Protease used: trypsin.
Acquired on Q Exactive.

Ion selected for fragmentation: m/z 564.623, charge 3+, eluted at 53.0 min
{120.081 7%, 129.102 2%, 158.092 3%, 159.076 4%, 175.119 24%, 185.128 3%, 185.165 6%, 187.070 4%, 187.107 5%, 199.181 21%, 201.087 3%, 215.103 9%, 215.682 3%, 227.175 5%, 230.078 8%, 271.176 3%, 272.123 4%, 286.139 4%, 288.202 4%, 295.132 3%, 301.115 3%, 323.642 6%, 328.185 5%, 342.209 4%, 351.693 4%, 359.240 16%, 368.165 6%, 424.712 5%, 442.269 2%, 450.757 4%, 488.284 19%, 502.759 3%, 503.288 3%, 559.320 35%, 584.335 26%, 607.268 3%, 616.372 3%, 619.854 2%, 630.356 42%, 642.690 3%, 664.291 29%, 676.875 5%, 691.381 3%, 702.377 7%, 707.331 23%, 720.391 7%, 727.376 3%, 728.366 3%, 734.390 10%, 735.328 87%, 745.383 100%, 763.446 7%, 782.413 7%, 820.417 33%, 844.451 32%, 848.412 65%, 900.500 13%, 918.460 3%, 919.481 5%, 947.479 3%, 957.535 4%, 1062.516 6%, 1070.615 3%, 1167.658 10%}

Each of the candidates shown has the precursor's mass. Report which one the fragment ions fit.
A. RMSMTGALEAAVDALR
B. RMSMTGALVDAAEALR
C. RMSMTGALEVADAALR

The answer is B.

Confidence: confident
Annotation:
175.119	y(1)
288.202	y(2)
359.240	y(3)
488.284	y(4)
559.320	y(5)
630.356	y(6)
745.383	y(7)
844.451	y(8)
957.535	y(9)
607.268	b(5)
664.291	b(6)
735.328	b(7)
368.165	b(7)++
848.412	b(8)
424.712	b(8)++
947.479	b(9)
1062.516	b(10)
158.092	y(1)-NH3
271.176	y(2)-NH3
727.376	y(7)-H2O
295.132	b(5)-H2O++
323.642	b(6)-H2O++
707.331	a(7)
820.417	a(8)
919.481	a(9)
159.076	int(TG)
185.128	int(AL)
187.070	int(DA)
187.107	int(VD-CO)
201.087	int(AE)
215.103	int(VD)
272.123	int(AAE)
286.139	int(VDA)
328.185	int(LVD)
Looks chimeric with: LLDGGAPGLHFITLNR, 3+, precursor 565.32. Ions: b(2) 227.175, y(6) 763.446, y(7) 900.500, y(9) 1070.615, y(10) 1167.658